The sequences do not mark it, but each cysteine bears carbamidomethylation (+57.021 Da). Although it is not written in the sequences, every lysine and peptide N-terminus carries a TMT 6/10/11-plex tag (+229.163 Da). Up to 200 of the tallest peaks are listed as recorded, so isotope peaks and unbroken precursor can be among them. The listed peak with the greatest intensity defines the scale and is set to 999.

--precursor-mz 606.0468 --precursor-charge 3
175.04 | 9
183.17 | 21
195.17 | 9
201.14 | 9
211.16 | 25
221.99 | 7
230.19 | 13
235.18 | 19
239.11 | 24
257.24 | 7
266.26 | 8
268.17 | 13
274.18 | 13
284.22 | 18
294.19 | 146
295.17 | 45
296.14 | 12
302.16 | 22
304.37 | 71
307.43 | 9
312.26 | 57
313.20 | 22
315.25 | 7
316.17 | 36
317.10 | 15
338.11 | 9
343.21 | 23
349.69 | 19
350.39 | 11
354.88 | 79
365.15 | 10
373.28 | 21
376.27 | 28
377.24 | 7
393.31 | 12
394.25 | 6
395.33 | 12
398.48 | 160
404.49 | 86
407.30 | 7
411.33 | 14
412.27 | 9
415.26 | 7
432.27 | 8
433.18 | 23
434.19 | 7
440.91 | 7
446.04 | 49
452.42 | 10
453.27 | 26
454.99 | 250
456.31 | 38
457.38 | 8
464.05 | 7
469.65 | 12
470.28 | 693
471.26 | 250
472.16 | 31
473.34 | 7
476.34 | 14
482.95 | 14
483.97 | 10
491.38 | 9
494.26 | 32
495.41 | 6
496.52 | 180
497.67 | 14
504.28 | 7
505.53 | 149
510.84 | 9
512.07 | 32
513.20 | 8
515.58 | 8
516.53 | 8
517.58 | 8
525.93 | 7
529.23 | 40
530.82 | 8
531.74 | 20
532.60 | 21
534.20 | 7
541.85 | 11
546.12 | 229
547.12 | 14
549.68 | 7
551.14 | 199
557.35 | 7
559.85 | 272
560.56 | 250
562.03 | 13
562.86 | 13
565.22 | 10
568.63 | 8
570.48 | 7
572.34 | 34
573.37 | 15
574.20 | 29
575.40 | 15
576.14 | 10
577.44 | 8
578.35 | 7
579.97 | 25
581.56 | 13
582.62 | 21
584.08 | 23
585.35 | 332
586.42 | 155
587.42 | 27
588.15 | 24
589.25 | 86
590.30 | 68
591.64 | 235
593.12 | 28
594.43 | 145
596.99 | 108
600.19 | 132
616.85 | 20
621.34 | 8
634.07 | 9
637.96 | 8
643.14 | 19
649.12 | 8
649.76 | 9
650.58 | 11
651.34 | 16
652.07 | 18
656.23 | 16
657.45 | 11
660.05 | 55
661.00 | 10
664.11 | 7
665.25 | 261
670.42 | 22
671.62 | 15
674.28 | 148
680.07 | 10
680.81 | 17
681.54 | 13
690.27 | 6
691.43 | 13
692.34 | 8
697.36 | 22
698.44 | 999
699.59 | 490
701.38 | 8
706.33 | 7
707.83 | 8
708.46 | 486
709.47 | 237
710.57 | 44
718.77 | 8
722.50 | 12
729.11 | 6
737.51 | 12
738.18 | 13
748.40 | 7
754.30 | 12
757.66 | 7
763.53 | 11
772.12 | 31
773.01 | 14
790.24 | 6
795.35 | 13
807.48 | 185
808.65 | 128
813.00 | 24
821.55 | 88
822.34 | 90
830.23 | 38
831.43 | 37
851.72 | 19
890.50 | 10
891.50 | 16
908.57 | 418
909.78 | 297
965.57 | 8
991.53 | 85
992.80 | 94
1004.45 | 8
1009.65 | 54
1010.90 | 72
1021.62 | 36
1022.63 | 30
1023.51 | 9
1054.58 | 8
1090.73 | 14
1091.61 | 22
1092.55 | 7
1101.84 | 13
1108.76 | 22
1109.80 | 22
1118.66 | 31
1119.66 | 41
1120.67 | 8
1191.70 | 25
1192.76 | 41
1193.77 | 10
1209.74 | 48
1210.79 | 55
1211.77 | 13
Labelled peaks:
373.28 → y_3
470.28 → y_4
708.46 → y_6
807.48 → y_7
404.49 → y_7++
1021.62 → y_9
1118.66 → y_10
559.85 → y_10++
343.21 → b_1
456.31 → b_2
585.35 → b_3
698.44 → b_4
398.48 → b_5++
1009.65 → b_7
505.53 → b_7++
1108.76 → b_8
1209.74 → b_9
674.28 → b_10++
772.12 → b_12++
821.55 → b_13++
453.27 → y_4-NH3
589.25 → y_5-H2O
496.52 → b_7-H2O++
546.12 → b_8-H2O++
1191.70 → b_9-H2O
454.99 → y_8++ or b_6++
908.57 → b_6 or y_8
600.19 → precursor-H2O+++
457.38 → b_2 isotope
471.26 → y_4 isotope
586.42 → b_3 isotope
699.59 → b_4 isotope
709.47 → y_6 isotope
1022.63 → y_9 isotope
Likeliest peptide: LLEIPLTVTHPVVR
Probability: 99%
Calculated monoisotopic mass: 1815.1185 Da
Bond coverage: 12 of 13
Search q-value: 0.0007
Protein: Alpha-2-macroglobulin (A2M, P01023)
Neutral mass: 1815.119 Da
Termini: one end was not made by the enzyme
Residues the ladder does not order: L6-T7

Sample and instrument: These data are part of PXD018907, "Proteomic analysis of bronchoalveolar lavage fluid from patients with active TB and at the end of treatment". The sample was taken from Homo sapiens. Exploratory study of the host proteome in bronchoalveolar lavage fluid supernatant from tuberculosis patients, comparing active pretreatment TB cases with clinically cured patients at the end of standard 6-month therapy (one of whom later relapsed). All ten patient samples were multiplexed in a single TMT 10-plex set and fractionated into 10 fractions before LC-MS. Sample details: material: bronchoalveolar lavage fluid supernatant; mixed groups: active TB pretreatment and end of treatment in one TMT set; extract: albumin and IgG depleted, C18 StageTip fractionated peptides; fraction: fraction 7. Digestion enzyme: trypsin. Mass spectrometer Orbitrap Fusion Lumos, fragmentation CID. Fragments were measured at unit resolution, so match them within 0.5 m/z.